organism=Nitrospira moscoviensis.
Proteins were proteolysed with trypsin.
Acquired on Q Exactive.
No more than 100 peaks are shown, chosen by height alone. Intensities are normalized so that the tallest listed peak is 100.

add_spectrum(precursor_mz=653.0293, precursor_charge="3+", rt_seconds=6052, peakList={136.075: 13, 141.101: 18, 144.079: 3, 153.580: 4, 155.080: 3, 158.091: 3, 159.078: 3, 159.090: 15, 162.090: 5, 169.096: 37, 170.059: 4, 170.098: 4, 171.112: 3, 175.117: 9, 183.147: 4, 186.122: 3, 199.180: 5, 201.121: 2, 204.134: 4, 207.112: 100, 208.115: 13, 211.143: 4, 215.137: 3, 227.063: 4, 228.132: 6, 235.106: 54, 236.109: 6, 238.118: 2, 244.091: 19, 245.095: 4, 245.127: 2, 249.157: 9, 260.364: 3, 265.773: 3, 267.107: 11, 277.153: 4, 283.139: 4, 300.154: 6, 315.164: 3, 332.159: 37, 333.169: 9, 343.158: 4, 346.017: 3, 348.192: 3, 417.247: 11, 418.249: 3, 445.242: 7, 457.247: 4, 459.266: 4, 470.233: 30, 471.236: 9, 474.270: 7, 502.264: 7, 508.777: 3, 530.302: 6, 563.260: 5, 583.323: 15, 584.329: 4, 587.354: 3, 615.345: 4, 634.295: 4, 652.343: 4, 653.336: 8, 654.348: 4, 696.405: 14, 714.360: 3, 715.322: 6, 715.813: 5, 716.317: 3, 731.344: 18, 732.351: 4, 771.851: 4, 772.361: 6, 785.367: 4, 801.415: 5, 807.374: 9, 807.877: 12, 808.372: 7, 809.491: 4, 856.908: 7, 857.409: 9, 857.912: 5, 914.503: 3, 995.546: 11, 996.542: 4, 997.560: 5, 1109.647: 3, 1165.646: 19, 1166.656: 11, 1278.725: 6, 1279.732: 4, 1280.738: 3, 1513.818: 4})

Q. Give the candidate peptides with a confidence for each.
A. SFLPAYIGLGEILIHEGK
Certainty: almost certain, 99%

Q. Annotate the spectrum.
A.
- a2, 207.11
- b2, 235.11
- internal PA, 169.10
- internal PAY, 332.16
- y4, 470.23
- y11, 1165.65
- internal PA-CO, 141.10
- y5, 583.32
- y6, 696.41
- a2 iso1, 208.12
- immonium Y, 136.08
- y9, 995.55
- y11 iso1, 1166.66
- a4, 417.25
- internal HE, 267.11
- y4 iso1, 471.24
- internal YI-CO, 249.16
- y3, 333.17
- internal PAYIG, 502.26
- b4, 445.24
- b2 iso1, 236.11
- internal LGE, 300.15
- internal GLG, 228.13
- y12, 1278.73
- y5 iso1, 584.33
- y7, 809.49
- internal LP-CO, 183.15
- internal PAYIGL, 615.35
- y9 iso1, 996.54
- internal PA iso1, 170.10
- y2, 204.13
- y12 iso1, 1279.73
- internal YI, 277.15
- internal LP, 211.14
- internal IG, 171.11
- y12 iso2, 1280.74
- a4 iso1, 418.25
- y2-H2O, 186.12
- y3-H2O, 315.16
- b3, 348.19